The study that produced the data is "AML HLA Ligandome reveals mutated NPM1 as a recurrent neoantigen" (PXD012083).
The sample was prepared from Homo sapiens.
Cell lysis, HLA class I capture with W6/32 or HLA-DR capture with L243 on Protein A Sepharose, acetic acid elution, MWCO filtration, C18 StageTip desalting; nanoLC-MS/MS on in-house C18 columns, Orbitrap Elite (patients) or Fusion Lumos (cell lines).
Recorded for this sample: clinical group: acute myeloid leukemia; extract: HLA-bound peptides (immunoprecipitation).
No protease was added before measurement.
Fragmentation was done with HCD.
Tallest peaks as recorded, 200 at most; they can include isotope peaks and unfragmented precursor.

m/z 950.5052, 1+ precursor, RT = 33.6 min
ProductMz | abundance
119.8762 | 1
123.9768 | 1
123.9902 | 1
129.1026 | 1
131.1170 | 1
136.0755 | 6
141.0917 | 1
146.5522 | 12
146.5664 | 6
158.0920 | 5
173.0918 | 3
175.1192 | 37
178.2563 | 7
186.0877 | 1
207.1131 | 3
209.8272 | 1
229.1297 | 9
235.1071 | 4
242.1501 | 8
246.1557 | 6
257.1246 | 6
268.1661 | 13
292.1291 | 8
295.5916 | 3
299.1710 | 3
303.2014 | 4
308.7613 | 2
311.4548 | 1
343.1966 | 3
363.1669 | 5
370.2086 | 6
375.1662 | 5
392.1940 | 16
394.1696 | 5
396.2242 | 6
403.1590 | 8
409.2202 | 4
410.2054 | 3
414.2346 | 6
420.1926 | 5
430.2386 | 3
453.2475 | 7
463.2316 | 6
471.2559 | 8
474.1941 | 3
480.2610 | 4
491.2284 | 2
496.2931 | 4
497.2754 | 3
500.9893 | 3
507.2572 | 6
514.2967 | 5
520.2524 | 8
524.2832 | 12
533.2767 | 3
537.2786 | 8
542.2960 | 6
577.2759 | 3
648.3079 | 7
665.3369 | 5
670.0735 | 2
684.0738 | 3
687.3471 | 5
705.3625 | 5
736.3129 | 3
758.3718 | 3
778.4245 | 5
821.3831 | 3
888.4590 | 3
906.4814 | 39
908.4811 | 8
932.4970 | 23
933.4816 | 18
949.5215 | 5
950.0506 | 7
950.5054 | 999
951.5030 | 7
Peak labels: 175.1192 = y1 +R, 246.1557 = y2 +A, 409.2202 = y3 +Y, 480.2610 = y4 +A, 537.2786 = y5 +G, 665.3369 = y6 +Q, 778.4245 = y7 +I, 173.0918 = b2 +AT, 414.2346 = b4 +IQ, 471.2559 = b5 +G, 542.2960 = b6 +A, 705.3625 = b7 +Y, 463.2316 = y4-NH3, 520.2524 = y5-NH3, 648.3079 = y6-NH3, 396.2242 = b4-H2O, 453.2475 = b5-H2O, 524.2832 = b6-H2O, 687.3471 = b7-H2O, 514.2967 = a6, 932.4970 = precursor-H2O, 933.4816 = precursor-NH3, 950.5054 = precursor, 158.0920 = int(QG-CO), 186.0877 = int(QG), 207.1131 = int(AY-CO), 235.1071 = int(AY), 242.1501 = int(IQ), 257.1246 = int(QGA), 292.1291 = int(GAY), 299.1710 = int(IQG), 343.1966 = int(TIQ), 363.1669 = int(GAYA), 370.2086 = int(IQGA), 136.0755 = immonium Y, 951.5030 = precursor iso1
Ranking:
#1 ATIQGAYAR 99%
Modifications: none
Calculated mass: 949.4981 Da
Precursor mass error: -0.2 ppm
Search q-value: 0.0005
Organism: Homo sapiens
Order not shown by the fragments: A1-T2